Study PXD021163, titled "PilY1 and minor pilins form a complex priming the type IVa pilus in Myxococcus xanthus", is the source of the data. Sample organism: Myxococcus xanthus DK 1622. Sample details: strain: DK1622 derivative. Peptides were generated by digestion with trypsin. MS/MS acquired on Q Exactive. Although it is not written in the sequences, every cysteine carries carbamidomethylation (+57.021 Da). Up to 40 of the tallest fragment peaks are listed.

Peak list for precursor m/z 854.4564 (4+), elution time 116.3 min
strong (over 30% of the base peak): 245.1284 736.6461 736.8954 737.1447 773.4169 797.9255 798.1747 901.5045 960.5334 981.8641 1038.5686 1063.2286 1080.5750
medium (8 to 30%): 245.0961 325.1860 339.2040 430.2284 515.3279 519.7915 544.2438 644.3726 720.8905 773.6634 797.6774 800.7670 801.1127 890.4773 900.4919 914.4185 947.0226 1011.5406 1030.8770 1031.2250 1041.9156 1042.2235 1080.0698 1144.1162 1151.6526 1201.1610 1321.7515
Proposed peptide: NLPFPM[+15.9949]LADIKHELCNALGILHKEEGVALR (50%); NLPFPM[+15.9949]LADLKHELCNALGILHKEEGVALR (50%)
Mass alone cannot separate the I and L versions.
Neutral mass: 3413.796 Da
Labelled peaks for the first candidate: 515.3279 -> y5 | 644.3726 -> y6 | 773.4169 -> y7 | 901.5045 -> y8 | 1038.5686 -> y9 | 519.7915 -> y9++ | 1151.6526 -> y10 | 1321.7515 -> y12 | 890.4773 -> y16++ | 947.0226 -> y17++ | 1011.5406 -> y18++ | 1080.0698 -> y19++ | 1144.1162 -> y20++ | 800.7670 -> y21+++ | 900.4919 -> y24+++ | 981.8641 -> y26+++ | 1030.8770 -> y27+++ | 1063.2286 -> y28+++ | 797.6774 -> y28++++ | 325.1860 -> b3 | 245.0961 -> int. PM[+15.9949] | 245.1284 -> int. PF | 544.2438 -> int. PM[+15.9949]LAD | 797.9255 -> y28++++ iso1 | 798.1747 -> y28++++ iso2 | 1080.5750 -> y19++ iso1